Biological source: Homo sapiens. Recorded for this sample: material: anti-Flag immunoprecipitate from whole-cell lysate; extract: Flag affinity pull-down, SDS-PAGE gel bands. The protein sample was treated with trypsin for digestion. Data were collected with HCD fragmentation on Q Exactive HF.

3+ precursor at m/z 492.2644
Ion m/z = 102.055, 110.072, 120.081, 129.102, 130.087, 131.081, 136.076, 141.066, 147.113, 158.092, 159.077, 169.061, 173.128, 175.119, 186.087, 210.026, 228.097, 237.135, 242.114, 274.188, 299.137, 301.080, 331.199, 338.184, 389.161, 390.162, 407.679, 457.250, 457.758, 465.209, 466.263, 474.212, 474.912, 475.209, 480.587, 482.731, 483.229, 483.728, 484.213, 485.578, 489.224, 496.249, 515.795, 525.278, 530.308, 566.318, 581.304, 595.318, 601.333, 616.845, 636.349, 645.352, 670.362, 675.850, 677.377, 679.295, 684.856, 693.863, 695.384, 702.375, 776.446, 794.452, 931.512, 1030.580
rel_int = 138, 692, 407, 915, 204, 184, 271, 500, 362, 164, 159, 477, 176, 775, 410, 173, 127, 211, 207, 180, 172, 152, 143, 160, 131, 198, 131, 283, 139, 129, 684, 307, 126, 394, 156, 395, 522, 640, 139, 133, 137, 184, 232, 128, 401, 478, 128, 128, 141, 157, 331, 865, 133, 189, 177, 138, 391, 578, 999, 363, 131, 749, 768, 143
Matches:
* ANGTTVHVGIH[+57.0215]PSK	0.90
PTMs: carbamidomethylation on H11
Elemental formula: C63H103N21O20
Calculated mass: 1473.7688 Da
Error: +1.7 ppm
Bonds covered: 11 of 13
Fragment annotation: y6 (695.384); y1-H2O (129.102); y12²⁺ (645.352); y8 (931.512); y7 (794.452); imm. H (110.072); y8²⁺ (466.263); y13-NH3²⁺ (693.863); internal GT-H2O (141.066); y10²⁺ (566.318); b2-NH3 (169.061); b2 (186.087); y13²⁺ (702.375); y1 (147.113); y12-H2O²⁺ (636.349); y8-H2O²⁺ (457.250); y9²⁺ (515.795); internal VH (237.135); y1-NH3 (130.087); internal GT-CO (131.081); y6-H2O (677.377); a2 (158.092); internal TVH (338.184); internal GT (159.077); y11²⁺ (616.845); y3 (331.199); y9 (1030.580); y7-H2O (776.446); y4 (525.278)